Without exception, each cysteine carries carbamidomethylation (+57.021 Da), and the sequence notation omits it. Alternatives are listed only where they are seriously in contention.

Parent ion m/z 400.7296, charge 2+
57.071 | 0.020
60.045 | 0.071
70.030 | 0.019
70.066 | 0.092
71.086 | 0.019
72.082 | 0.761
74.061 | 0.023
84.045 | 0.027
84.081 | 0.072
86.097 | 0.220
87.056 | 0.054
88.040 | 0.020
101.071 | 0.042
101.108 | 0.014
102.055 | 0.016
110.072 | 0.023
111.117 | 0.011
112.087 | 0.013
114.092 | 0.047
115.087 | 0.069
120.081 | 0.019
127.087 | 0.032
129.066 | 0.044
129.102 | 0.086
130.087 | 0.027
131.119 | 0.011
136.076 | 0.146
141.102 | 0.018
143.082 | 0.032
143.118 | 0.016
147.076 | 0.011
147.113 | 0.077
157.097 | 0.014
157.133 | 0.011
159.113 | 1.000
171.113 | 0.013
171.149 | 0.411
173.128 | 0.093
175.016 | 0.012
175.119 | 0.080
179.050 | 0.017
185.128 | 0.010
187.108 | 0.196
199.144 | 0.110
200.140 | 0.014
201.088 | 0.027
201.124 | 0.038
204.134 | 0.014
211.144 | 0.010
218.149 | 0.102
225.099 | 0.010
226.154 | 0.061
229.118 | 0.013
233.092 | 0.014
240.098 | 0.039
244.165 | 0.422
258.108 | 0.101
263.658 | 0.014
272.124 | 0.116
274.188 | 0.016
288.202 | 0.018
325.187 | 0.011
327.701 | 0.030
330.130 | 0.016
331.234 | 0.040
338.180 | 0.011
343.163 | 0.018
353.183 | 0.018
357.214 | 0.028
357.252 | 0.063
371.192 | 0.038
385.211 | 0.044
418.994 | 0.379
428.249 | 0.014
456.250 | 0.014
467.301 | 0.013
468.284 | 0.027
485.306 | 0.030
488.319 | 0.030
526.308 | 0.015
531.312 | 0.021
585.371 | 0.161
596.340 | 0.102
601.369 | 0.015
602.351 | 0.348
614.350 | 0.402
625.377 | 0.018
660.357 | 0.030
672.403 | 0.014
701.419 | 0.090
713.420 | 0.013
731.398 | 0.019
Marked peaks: a2 159.113, immonium V 72.082, y2 244.165, y5 614.350, immonium L/I 86.097, b2 187.108, y5-H2O 596.340, int(EQ) 258.108, immonium P 70.066, y1-H2O 129.102, y1 147.113, immonium K-NH3 84.081, a1 60.045, y3 357.252, y2-H2O 226.154, immonium Q 101.071, int(EQ-H2O) 240.098, int(VE-CO) 201.124, int(EQL) 371.192, y4 485.306, y6^2 357.214, y1-NH3 130.087, y4-NH3 468.284, immonium E-H2O 84.045, int(EQL-H2O) 353.183, immonium E 102.055, immonium K 101.108, y6 713.420, y4-H2O 467.301, int(VE) 229.118, int(LP) 211.144
Sequence: SVEQLPK
How sure: secure
Mods: none
Calculated monoisotopic mass: 799.4440 Da
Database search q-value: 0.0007
Protein match: Small ribosomal subunit protein uS8 (rpsH, Q9HWE9)
Observed mass: 799.445 Da
Residues the ladder does not order: none

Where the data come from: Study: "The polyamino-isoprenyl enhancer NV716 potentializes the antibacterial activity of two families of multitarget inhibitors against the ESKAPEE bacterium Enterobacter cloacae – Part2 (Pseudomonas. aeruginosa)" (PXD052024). Sample source (organism): Pseudomonas aeruginosa BWHPSA046. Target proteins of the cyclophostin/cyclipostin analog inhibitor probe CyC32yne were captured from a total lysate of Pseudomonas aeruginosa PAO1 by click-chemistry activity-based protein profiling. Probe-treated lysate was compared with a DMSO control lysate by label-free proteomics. Experimental condition: strain: PAO1; material: total cell lysate; extract: streptavidin enrichment of desthiobiotin-clicked proteins. Digestion: trypsin. The mass spectrometer was Q Exactive Plus. Charge deconvolution was applied to those fragments whose charge was readable.